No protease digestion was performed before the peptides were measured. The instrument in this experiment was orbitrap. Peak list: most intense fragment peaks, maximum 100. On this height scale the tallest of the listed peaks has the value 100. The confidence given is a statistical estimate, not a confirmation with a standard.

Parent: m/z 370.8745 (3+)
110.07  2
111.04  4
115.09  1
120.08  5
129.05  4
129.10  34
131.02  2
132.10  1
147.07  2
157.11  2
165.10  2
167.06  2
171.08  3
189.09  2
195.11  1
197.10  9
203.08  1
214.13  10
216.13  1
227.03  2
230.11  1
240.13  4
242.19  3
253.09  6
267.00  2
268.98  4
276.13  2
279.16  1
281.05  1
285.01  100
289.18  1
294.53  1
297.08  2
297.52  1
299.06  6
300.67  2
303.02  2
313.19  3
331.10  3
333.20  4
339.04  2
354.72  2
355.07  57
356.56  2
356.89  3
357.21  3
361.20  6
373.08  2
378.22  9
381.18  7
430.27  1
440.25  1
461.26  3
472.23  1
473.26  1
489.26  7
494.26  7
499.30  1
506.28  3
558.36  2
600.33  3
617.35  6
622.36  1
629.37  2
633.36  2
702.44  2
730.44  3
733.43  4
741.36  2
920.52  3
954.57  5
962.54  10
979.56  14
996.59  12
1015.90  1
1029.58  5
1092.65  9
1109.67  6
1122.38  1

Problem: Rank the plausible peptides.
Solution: GRFQKIKSM[Oxidation]
Probability: 99%

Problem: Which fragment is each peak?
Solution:
  120.08 imm. F
  189.09 y2-CH4SO
  197.10 b2-NH3
  214.13 b2
  253.09 y2
  300.67 b5-NH3++
  333.20 a3
  357.21 b6-NH3++
  361.20 b3
  381.18 y3
  430.27 y4-CH4SO
  461.26 a4
  472.23 b4-NH3
  489.26 b4
  494.26 y4
  558.36 y5-CH4SO
  600.33 b5-NH3
  617.35 b5
  622.36 y5
  702.44 a6
  730.44 b6

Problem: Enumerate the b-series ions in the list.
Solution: b2, b3, b4, b5 and b6.

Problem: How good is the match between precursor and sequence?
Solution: Referenced to the computed m/z of 370.8745, the error is +0.1 ppm.

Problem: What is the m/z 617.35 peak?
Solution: The ion at m/z 617.35 is b5, corresponding to the first 5 residues (GRFQK), charge 1+.

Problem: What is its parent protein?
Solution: Spectrin alpha chain, non-erythrocytic 1 (SPTAN1, Q13813), residues 1744 to 1752.